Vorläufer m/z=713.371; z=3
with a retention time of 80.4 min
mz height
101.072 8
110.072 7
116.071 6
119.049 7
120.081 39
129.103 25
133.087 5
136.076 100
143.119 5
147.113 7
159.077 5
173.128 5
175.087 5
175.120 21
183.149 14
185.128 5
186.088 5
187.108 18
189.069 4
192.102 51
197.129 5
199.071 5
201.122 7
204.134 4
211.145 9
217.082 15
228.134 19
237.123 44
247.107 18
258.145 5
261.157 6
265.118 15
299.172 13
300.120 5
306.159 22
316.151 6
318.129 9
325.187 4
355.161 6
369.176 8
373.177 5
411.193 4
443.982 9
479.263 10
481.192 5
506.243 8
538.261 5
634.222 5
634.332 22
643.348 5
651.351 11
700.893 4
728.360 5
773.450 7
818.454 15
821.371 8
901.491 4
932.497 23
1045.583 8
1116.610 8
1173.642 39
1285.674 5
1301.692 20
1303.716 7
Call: YTTDVSAVQGALNALKAEMR
Match probability: 99%
Molecular formula: C91H152N26O31S
Calculated monoisotopic mass: 2137.0838 Da
Explained intensity: 62%
Protein: Lipoprotein (HMPREF9195_01444, A0AA87NQL0)
Precursor neutral mass: 2137.091 Da
Labelled peaks:
| m/z | ion |
|---|---|
| 136.076 | Y immonium |
| 237.123 | a2 |
| 1173.642 | y11 |
| 932.497 | y8 |
| 306.159 | y2 |
| 634.332 | y5 |
| 175.120 | y1 |
| 1301.692 | y12 |
| 228.134 | int(VQ) |
| 187.108 | int(VS) |
| 247.107 | b2-H2O |
| 818.454 | y7 |
| 217.082 | int(TD) |
| 265.118 | b2 |
| 299.172 | int(AVQ) |
| 651.351 | y12(2+) |
| 318.129 | int(TTD) |
| 101.072 | Q immonium |
| 1116.610 | y10 |
| 506.243 | y4 |
| 1045.583 | y9 |
| 316.151 | int(TDV) |
| 300.120 | int(TTD-H2O) |
| 481.192 | b4 |
| 159.077 | int(SA) |
| 258.145 | int(VSA) |
| 185.128 | int(AL) |
| 186.088 | int(QG) |
| 199.071 | int(TD-H2O) |
| 700.893 | y13(2+) |

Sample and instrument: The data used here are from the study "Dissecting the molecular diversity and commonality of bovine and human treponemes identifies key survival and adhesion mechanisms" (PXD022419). Sample conditions: material: cell pellet. The proteins had been digested by trypsin. Run on Q Exactive.